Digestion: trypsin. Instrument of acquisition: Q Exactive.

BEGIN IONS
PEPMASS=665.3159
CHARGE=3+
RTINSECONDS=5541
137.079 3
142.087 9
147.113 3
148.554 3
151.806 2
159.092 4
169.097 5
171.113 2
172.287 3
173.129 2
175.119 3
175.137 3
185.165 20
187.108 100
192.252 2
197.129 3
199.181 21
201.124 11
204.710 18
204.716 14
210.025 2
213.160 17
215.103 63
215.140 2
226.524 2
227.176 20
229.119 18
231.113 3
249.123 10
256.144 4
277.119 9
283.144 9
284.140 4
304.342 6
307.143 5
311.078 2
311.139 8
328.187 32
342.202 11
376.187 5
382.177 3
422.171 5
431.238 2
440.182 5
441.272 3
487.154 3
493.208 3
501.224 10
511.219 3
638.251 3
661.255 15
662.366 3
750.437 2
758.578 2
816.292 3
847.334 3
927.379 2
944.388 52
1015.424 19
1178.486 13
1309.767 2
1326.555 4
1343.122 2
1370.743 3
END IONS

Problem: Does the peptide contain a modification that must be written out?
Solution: Yes, report carbamidomethylation on C12 and carbamidomethylation on C15.

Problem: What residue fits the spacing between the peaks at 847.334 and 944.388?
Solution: The gap is 97.054, which matches proline (P), residue mass 97.053.

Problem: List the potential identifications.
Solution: DVILVEFYAPWC[Carbamidomethyl]GHC[Carbamidomethyl]K
Confidence in the match: very high

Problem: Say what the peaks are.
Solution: {"y1": 147.11, "y2": 307.14, "y4": 501.22, "y5": 661.26, "y6": 847.33, "y7": 944.39, "y8": 1015.42, "y9": 1178.49, "b2": 215.10, "b3": 328.19, "b4": 441.27, "a2": 187.11, "internal AP": 169.10, "internal VI-CO": 185.17, "internal IL-CO": 199.18, "internal VE-CO": 201.12, "internal VI": 213.16, "internal IL": 227.18, "internal VE": 229.12, "internal EF-CO": 249.12, "internal PW-CO": 256.14, "internal EF": 277.12, "internal FY-CO": 283.14, "internal PW": 284.14, "internal FY": 311.14, "internal LVE": 342.20, "internal VEF": 376.19, "internal FYA": 382.18, "internal EFY-H2O": 422.17, "internal EFY": 440.18, "internal EFYA": 511.22, "internal PWC[Carbamidomethyl]GH": 638.25, "immonium W": 159.09}

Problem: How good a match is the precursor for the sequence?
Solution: The calculated value is m/z 665.3148, and the resulting error is +1.6 ppm.

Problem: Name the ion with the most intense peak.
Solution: The peak at m/z 187.108 comes from a2, that is, the first 2 residues (DV), charge 1+, minus CO.